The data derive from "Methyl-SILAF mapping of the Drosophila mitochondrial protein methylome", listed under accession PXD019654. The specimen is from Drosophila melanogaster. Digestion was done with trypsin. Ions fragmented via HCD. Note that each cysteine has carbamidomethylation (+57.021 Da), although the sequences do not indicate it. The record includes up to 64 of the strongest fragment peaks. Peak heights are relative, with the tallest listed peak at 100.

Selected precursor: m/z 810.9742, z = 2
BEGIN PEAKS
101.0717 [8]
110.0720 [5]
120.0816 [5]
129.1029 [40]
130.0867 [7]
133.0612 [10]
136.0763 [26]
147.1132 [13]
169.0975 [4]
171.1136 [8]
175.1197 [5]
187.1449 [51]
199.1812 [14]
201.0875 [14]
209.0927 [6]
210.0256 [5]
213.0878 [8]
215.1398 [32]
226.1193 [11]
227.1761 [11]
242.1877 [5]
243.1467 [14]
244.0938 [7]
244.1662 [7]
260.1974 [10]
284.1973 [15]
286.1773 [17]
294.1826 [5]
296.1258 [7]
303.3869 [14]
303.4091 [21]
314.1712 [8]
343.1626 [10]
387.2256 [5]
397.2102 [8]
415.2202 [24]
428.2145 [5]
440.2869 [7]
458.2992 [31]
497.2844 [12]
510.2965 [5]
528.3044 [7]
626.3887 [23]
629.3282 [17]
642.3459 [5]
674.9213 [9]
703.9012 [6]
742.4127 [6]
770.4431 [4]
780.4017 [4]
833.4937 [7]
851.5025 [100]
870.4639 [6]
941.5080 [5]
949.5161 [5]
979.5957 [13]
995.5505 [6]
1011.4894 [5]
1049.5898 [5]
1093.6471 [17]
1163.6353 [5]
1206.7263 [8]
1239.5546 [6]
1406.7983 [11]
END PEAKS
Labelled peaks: y1 +K = 147.1132; y2 +L = 260.1974; y4 +PT = 458.2992; y6 +PA = 626.3887; y9 +PGA = 851.5025; y10 +K = 979.5957; y11 +N = 1093.6471; y12 +L = 1206.7263; y14 +AE = 1406.7983; y14 2+ = 703.9012; b2 +TI = 215.1398; b3 +A = 286.1773; b4 +E = 415.2202; b5 +L = 528.3044; b6 +N = 642.3459; b7 +K = 770.4431; b10 +PGA = 995.5505; b12 +PA = 1163.6353; y1-H2O = 129.1029; y1-NH3 = 130.0867; y2-H2O = 242.1877; y4-H2O = 440.2869; y9-H2O = 833.4937; b4-H2O = 397.2102; b5-H2O = 510.2965; a2 = 187.1449; a4 = 387.2256; int. AP = 169.0975; int. AE = 201.0875; int. PGA = 226.1193; int. NK = 243.1467; int. IAE = 314.1712; int. AELN = 428.2145
Peptide call: TIAELNKPGAPAPTLK (prob. 99%)
Mods: none
Theoretical neutral mass: 1619.9247 Da
Share of listed intensity explained: 65%
Bonds covered: 10 of 15
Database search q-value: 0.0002
Protein: Succinate dehydrogenase [ubiquinone] flavoprotein subunit, mitochondrial (SdhA, Q94523)
Observed mass: 1619.934 Da
Order not fixed by the main ion series: T1-I2, P8-A10, P11-A12, P13-T14